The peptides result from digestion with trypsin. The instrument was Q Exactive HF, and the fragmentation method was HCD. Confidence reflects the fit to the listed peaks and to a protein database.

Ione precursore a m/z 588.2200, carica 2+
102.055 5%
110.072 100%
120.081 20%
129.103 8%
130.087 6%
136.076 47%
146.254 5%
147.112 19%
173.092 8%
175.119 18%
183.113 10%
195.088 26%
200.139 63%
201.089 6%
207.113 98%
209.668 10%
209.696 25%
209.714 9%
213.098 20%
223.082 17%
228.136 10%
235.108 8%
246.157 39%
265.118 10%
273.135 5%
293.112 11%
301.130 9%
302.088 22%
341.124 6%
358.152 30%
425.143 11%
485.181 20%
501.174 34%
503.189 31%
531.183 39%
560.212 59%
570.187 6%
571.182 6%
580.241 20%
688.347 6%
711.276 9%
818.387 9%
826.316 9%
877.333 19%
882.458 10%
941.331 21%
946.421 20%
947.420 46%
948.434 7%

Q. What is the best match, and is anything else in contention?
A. SFDDMGM[Oxidation]NDK
ID confidence: high, 95%

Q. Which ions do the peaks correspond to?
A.
120.081,immonium F
129.103,y(1)-H2O
130.087,y(1)-NH3
147.112,y(1)
207.113,a(2)
235.108,b(2)
580.241,y(5)
711.276,y(6)
826.316,y(7)
877.333,y(8)-CH4SO
941.331,y(8)

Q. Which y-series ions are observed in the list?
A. y1, y5, y6, y7 and y8.

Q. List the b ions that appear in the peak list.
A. b2.